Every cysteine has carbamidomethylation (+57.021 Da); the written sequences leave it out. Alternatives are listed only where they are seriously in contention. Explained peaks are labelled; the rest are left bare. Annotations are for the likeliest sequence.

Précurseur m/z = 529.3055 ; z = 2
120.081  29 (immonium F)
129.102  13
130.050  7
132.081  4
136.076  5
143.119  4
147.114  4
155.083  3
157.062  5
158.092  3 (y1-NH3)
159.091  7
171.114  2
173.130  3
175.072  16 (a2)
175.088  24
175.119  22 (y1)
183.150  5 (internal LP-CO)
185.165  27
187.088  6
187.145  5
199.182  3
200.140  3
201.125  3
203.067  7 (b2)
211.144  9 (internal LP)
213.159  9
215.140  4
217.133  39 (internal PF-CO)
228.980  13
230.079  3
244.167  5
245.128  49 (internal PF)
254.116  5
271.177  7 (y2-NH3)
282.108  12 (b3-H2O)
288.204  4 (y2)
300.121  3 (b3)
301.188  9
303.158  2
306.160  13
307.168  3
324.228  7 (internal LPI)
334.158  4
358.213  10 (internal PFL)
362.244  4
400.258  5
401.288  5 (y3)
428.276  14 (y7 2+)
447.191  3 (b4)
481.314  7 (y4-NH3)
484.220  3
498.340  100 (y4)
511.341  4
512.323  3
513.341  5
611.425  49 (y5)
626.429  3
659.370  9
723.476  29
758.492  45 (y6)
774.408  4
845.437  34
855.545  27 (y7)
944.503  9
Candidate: DSPFLPIIR, almost certain, 99%
Modified residues: none; Formula: C50H80N12O13; Neutral mass: 1056.596 Da

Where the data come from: Sample conditions: organism: Metallosphaera javensis; material: whole cells; treatment: none (host monoculture). Digestion protease: trypsin. The fragmentation method was HCD, and the measurements were made on Orbitrap Exploris 480.